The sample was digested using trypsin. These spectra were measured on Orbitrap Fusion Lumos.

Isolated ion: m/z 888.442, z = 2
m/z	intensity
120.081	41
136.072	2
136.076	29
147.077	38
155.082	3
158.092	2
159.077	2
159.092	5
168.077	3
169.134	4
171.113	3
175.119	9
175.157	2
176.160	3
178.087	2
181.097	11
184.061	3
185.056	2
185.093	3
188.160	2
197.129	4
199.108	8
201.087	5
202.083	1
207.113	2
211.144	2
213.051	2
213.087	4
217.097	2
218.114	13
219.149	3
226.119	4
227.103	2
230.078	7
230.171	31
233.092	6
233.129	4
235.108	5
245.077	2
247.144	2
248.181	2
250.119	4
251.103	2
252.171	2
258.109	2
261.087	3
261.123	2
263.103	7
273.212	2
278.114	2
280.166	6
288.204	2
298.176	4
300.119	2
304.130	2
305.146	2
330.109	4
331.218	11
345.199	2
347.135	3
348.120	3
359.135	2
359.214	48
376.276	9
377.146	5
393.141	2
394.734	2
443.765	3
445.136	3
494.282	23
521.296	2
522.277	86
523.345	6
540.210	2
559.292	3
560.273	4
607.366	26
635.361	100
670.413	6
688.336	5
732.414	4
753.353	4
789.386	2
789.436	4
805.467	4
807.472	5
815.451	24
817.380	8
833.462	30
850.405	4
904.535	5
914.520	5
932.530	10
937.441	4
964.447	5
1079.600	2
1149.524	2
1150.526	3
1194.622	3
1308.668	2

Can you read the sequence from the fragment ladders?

Precursor m/z 888.442 at 2+ works out to 1774.869 Da neutral mass.

y-ion ladder, read starting at the C-terminus, from H2O plus a proton (19.018):
y1 147.077: +128.059 = Q
y2 218.114: +71.037 = A
y3 305.146: +87.032 = S
What is left from the last y ion to MH+: 1470.73 = an unassigned stretch

Beginning at a proton (1.007), read the b ions from the N-terminus:
b1 359.214: +358.207 = E with the terminal +229.16
b2 522.277: +163.063 = Y
b3 635.361: +113.084 = L/I
b4 732.414: +97.053 = P
b5 833.462: +101.048 = T
b6 932.530: +99.068 = V
b7 1079.600: +147.070 = F
b8 1194.622: +115.022 = D
b9 1308.668: +114.046 = N

Between the cleavages of b 1308.668 and y 305.146, by the precursor mass: 163.07 = Y

Match: (tmt)-EYIPTVFDNYSAQ, calculated mass 1774.862 Da. The masses do not tell L from I, so that choice is not read from the ladders.

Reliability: 99%
Fragment ions:
120.081 immonium F
136.076 immonium Y
147.077 y1
159.077 int. SA
171.113 int. PT-CO
181.097 int. PT-H2O
199.108 int. PT
201.087 y2-NH3
202.083 int. DN-CO
211.144 int. IP
218.114 y2
219.149 int. VF-CO
230.078 int. DN
230.171 tag ion
233.092 int. YS-H2O
235.108 int. FD-CO
247.144 int. VF
250.119 int. NY-CO
251.103 int. YS
263.103 int. FD
278.114 int. NY
280.166 int. PTV-H2O
298.176 int. PTV
305.146 y3
331.218 a1
359.214 b1
377.146 int. FDN
393.141 int. DNY
494.282 a2
522.277 b2
540.210 int. FDNY
560.273 int. PTVFD
607.366 a3
635.361 b3
732.414 b4
805.467 a5
815.451 b5-H2O
833.462 b5
904.535 a6
914.520 b6-H2O
932.530 b6
1079.600 b7
1194.622 b8
1308.668 b9